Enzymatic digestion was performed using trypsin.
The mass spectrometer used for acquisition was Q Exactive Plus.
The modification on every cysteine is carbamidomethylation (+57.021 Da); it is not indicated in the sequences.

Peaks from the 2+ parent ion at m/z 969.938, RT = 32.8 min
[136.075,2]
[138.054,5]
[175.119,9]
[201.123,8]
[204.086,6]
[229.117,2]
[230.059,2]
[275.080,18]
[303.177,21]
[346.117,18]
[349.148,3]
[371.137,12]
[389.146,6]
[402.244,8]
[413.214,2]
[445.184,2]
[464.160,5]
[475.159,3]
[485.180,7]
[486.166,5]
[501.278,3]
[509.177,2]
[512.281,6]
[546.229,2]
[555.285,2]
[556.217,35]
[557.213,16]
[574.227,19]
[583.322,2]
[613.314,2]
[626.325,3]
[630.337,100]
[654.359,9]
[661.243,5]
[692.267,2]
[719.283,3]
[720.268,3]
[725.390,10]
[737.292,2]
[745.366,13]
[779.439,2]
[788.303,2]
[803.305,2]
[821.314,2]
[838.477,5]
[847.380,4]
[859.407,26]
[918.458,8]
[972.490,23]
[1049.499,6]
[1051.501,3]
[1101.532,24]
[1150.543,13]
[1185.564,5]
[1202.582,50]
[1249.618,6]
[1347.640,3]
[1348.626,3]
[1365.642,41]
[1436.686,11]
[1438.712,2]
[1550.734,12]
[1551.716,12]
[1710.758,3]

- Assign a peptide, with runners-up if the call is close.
  EVCNAYTELNDPMVQR
Match probability: 99%

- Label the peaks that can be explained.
  m/z 136.075: imm Y
m/z 175.119: y1
m/z 201.123: a2
m/z 229.117: b2
m/z 275.080: int CN
m/z 303.177: y2
m/z 346.117: int CNA
m/z 349.148: int NAY
m/z 371.137: b3-H2O
m/z 389.146: b3
m/z 402.244: y3
m/z 445.184: int VCNA
m/z 485.180: b4-H2O
m/z 486.166: b4-NH3
m/z 509.177: int CNAY
m/z 546.229: a5
m/z 556.217: b5-H2O
m/z 574.227: b5
m/z 613.314: y5-NH3
m/z 630.337: y5
m/z 719.283: b6-H2O
m/z 720.268: b6-NH3
m/z 737.292: b6
m/z 745.366: y6
m/z 821.314: b7-NH3
m/z 859.407: y7
m/z 972.490: y8
m/z 1101.532: y9
m/z 1185.564: y10-NH3
m/z 1202.582: y10
m/z 1347.640: y11-H2O
m/z 1348.626: y11-NH3
m/z 1365.642: y11
m/z 1436.686: y12
m/z 1550.734: y13
m/z 1710.758: y14

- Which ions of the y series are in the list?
  y1, y2, y3, y5, y6, y7, y8, y9, y10, y11, y12, y13 and y14.

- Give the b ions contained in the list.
  b2, b3, b5 and b6.

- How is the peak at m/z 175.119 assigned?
  That peak, m/z 175.119, is y1: the last residue (R), charge 1+.

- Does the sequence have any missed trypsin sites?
  Count: 0.